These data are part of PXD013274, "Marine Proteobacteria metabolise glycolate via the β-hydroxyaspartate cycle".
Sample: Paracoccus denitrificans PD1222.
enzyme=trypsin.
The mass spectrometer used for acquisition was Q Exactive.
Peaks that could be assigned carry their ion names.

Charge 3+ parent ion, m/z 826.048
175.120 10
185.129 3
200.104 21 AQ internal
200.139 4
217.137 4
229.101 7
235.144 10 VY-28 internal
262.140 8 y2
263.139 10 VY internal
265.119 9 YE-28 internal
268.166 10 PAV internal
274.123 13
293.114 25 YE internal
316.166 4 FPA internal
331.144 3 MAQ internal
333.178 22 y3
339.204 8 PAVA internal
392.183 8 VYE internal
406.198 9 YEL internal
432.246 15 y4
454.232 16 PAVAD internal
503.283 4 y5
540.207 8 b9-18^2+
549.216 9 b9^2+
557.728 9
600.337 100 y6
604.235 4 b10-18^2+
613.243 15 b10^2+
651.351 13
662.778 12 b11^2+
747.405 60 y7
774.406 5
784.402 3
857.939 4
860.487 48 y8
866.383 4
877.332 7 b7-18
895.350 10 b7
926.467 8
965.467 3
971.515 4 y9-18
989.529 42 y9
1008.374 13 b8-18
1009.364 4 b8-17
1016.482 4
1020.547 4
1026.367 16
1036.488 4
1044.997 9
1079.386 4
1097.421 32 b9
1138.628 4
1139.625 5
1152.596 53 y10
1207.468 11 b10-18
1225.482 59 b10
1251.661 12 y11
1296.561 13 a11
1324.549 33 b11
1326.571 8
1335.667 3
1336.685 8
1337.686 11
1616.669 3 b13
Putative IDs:
  EDDYRDTMAQVYELFPAVADK | 99%
Modified residues: none | Elemental formula: C109H162N26O38S | Monoisotopic mass: 2475.1264 Da | Share of listed intensity explained: 81% | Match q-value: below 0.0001 | Organism: Paracoccus denitrificans | Residues whose order the peaks leave open: E1-T7, M8-A9, D20-K21